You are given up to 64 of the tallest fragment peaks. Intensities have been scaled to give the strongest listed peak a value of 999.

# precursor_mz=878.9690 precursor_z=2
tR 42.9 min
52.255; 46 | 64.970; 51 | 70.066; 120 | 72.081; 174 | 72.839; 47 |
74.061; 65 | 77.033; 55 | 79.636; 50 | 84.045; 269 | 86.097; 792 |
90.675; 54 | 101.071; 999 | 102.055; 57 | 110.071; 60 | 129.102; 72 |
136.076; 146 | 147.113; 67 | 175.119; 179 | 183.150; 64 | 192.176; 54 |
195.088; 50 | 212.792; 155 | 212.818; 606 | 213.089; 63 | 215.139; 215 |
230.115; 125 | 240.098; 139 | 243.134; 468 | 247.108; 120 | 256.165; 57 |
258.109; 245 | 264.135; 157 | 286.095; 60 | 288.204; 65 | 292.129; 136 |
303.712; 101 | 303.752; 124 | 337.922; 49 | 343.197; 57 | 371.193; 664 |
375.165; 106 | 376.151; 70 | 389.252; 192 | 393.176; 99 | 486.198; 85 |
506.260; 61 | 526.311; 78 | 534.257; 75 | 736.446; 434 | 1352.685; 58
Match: IEQYTEGTVPLHTLR (0.99)
PTMs: none
Formula: C78H125N21O25
Theoretical neutral mass: 1755.9155 Da
Explained intensity: 74%
Bonds covered: 8 of 14
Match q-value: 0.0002
From protein: Small ribosomal subunit protein uS3 (rpsC, A0A3F3H220)
Residues: 173-187
Precursor neutral mass: 1755.923 Da
Annotation: 70.066: immonium P, 72.081: immonium V, 74.061: immonium T, 84.045: immonium E-H2O, 86.097: immonium L/I, 101.071: immonium Q, 102.055: immonium E, 110.071: immonium H, 136.076: immonium Y, 175.119: y1, 215.139: a2, 230.115: internal-EQ-CO, 240.098: internal-EQ-H2O, 243.134: b2, 258.109: internal-EQ, 264.135: internal-QY-CO, 288.204: y2, 292.129: internal-QY, 343.197: a3, 371.193: b3, 375.165: internal-QYT-H2O, 389.252: y3, 393.176: internal-QYT, 506.260: a4, 526.311: y4, 534.257: b4, 736.446: y6

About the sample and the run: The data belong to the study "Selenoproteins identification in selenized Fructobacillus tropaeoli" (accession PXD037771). Taxonomy: Fructobacillus tropaeoli. Recorded for this sample: strain: CRL 2034; material: cell-free extract; medium: MRSf; time: 24 h growth; extract: size-exclusion chromatography selenium peak fraction, trypsin digest. Proteolysis: trypsin. Data were collected with HCD fragmentation on Q Exactive HF.